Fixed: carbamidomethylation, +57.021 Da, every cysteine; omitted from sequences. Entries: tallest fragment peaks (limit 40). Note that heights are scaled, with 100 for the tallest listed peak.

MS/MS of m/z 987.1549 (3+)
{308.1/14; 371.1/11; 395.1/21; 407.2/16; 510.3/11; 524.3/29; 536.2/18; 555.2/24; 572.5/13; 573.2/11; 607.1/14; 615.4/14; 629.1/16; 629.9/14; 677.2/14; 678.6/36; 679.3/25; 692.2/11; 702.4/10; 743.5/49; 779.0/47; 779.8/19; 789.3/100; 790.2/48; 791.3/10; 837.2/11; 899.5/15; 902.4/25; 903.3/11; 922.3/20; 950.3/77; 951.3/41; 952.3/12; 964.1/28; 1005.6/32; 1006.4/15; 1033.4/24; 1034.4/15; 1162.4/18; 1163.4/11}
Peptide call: YRELDCLPPLVEALQEMLPHCTFK
Estimated confidence: secure
Mods: only the fixed ones
Formula: C132H207N33O38S3
Theoretical neutral mass: 2958.4442 Da
Error: -0.4 ppm
Share of listed intensity explained: 74%
Peaks accounted for: y3 = 395.1, y4 = 555.2, y5 = 692.2, y6 = 789.3, y7 = 902.4, y8 = 1033.4, y9 = 1162.4, y17++ = 1005.6, b5 = 677.2, b6 = 837.2, b7 = 950.3, b8++ = 524.3, b11++ = 678.6, b12++ = 743.5, b13++ = 779.0, b16++ = 964.1, y11++ or y18-H2O+++ = 702.4, b15++ or y15-H2O++ = 899.5, y6 isotope = 790.2, y7 isotope = 903.3, b7 isotope = 951.3, y8 isotope = 1034.4, y9 isotope = 1163.4

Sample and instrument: Species in the dataset: Drosophila melanogaster and Homo sapiens. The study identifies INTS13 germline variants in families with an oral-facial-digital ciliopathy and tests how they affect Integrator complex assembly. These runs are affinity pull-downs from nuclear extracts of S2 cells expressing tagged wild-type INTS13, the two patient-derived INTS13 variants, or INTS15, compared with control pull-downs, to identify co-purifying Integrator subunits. Protease: trypsin. Data acquired on Orbitrap Fusion. The fragment scans are low resolution (about ±0.5 m/z).